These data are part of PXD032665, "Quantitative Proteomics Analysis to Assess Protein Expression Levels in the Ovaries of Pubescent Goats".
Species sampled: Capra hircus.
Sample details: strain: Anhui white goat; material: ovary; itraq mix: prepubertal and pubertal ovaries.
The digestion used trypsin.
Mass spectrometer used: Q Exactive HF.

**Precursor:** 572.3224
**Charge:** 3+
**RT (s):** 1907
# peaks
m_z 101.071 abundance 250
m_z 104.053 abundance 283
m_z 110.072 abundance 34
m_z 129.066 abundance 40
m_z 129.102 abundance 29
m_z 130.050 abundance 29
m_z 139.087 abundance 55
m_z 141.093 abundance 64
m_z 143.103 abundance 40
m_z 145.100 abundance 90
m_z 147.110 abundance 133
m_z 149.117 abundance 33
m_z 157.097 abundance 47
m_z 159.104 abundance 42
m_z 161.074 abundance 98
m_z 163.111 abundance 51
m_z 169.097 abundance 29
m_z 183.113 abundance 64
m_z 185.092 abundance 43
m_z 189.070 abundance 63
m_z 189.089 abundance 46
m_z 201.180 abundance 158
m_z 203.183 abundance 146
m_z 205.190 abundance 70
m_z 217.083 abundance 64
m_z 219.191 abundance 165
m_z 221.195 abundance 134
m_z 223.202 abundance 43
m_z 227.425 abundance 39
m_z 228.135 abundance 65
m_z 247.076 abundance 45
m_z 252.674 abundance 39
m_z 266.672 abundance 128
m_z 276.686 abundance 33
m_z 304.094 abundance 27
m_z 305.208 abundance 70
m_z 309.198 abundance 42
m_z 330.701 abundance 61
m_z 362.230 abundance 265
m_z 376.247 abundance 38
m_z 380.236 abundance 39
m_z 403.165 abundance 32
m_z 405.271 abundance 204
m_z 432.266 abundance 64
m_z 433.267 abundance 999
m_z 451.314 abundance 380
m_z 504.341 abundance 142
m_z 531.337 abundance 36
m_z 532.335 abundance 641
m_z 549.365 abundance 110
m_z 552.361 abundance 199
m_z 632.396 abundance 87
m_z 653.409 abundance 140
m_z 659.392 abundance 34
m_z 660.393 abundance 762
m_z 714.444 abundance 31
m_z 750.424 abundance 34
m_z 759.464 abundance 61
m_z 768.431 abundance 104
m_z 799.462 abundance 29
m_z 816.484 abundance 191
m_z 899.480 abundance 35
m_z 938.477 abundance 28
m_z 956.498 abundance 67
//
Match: (+304.21)-GAVQVGMDTTK(+304.21)
Posterior probability: 99%
Matched intensity: 70% | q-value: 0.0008 | Source protein: Perilipin-4 (PLIN4, A0A452E3E5) | Species: Capra hircus
Fragment ions:
  101.071 immonium Q
  104.053 immonium M
  129.102 int VG-CO
  157.097 int VG
  161.074 int GM-CO
  189.070 int GM
  228.135 int VQ
  276.686 y2++
  304.094 int GMD
  305.208 intact tag
  362.230 b1
  403.165 int VGMD
  405.271 a2
  433.267 b2
  451.314 y1
  504.341 a3
  532.335 b3
  552.361 y2
  632.396 a4
  653.409 y3
  660.393 b4
  750.424 y4-H2O
  759.464 b5
  768.431 y4
  799.462 b6-NH3
  816.484 b6
  899.480 y5
  938.477 y6-H2O
  956.498 y6